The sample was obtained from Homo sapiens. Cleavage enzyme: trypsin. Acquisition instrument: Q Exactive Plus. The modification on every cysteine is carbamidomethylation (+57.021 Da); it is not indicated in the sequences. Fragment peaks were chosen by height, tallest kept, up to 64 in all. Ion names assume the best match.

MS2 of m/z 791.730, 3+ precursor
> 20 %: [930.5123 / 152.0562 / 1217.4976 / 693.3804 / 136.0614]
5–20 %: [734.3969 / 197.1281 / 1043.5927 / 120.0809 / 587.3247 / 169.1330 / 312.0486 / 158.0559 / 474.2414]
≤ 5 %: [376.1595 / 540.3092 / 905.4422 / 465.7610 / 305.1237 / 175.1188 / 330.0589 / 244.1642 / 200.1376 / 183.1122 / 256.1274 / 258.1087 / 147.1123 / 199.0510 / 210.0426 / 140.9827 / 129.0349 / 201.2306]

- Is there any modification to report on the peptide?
  Modified: yes (carbamylation on the N-terminus).

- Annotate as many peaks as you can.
  F immonium = 120.0809; b1 = 158.0559; int(PV-CO) = 169.1330; y1 = 175.1188; int(PV) = 197.1281; int(QE) = 258.1087; b2 = 305.1237; b3 = 376.1595; y8^2 = 465.7610; y4 = 474.2414; y5 = 587.3247; y6 = 734.3969; y8 = 930.5123; y9 = 1043.5927; b10 = 1217.4976

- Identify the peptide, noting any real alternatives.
  (carb)-NFAADHFNQEILPVFLNANR 0.90

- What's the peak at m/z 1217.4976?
  The peak at m/z 1217.4976 is b10: the first 10 residues (NFAADHFNQE), charge 1+.

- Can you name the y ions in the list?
  y1, y4, y5, y6, y8 and y9.

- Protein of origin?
  Aspartate--tRNA ligase, mitochondrial (DARS2, Q6PI48), residues 389 to 408.